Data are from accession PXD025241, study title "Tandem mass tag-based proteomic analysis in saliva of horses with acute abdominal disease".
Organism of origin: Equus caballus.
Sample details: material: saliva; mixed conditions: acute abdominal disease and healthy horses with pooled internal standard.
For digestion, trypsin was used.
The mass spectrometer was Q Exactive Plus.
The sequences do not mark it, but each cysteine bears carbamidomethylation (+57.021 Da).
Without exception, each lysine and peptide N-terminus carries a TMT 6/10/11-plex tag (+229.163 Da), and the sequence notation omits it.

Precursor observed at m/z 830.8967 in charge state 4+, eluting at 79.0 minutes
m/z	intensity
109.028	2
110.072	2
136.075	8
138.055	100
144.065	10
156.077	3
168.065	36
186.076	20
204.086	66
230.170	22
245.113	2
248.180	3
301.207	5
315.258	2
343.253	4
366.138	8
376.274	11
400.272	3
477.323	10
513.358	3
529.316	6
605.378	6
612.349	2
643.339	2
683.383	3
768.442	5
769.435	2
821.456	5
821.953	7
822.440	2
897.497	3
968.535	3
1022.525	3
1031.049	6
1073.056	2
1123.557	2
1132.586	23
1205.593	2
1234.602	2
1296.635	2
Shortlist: {"ALDN[Glycan:HexNAc3Hex4]SSLYAEYQTK picked at isotope +2": "good"}
Theoretical neutral mass: 3317.5326 Da | Share of listed intensity explained: 85%
Identified fragments: 136.075 -> Imm-Y, 138.055 -> HexNAc fragment, 144.065 -> HexNAc fragment, 168.065 -> HexNAc-2H2O, 186.076 -> HexNAc-H2O, 204.086 -> HexNAc, 230.170 -> cleaved tag, 301.207 -> b1, 366.138 -> HexHexNAc, 376.274 -> y1, 477.323 -> y2, 529.316 -> b3, 605.378 -> y3, 768.442 -> y4, 897.497 -> y5, 968.535 -> y6, 1031.049 -> Y0^2, 1132.586 -> Y1^2